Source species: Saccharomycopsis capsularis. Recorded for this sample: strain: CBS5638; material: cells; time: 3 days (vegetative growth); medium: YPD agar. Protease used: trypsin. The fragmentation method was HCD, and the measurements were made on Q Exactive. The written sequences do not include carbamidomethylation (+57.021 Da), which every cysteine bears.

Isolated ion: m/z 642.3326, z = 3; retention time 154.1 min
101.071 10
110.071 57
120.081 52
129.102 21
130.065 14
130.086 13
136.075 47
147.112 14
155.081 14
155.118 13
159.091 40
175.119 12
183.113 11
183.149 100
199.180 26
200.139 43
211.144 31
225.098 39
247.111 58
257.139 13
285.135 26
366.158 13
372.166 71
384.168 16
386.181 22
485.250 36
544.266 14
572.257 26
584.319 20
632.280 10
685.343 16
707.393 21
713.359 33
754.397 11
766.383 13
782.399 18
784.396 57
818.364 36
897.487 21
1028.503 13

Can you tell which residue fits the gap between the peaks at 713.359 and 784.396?
The residue mass of alanine (A) is 71.037, which matches the gap of 71.037.

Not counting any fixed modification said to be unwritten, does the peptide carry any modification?
No.

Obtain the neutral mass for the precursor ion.
1923.976 Da, calculated as (m/z − 1.00728) × 3.

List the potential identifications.
SHFIVEALPIWTFHPM
Confidence: confident

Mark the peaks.
110.07 -> immonium H; 120.08 -> immonium F; 159.09 -> immonium W; 183.15 -> internal LP-CO; 211.14 -> internal LP; 225.10 -> b2; 247.11 -> y2; 257.14 -> internal HF-CO; 285.14 -> internal HF; 366.16 -> y3-H2O; 372.17 -> b3; 384.17 -> y3; 386.18 -> internal TFH; 485.25 -> b4; 572.26 -> internal WTFH; 584.32 -> b5; 632.28 -> y5; 713.36 -> b6; 766.38 -> b7-H2O; 782.40 -> internal PIWTFH; 784.40 -> b7; 818.36 -> y6; 897.49 -> b8; 1028.50 -> y8

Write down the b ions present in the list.
b2, b3, b4, b5, b6, b7 and b8.

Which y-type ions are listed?
y2, y3, y5, y6 and y8.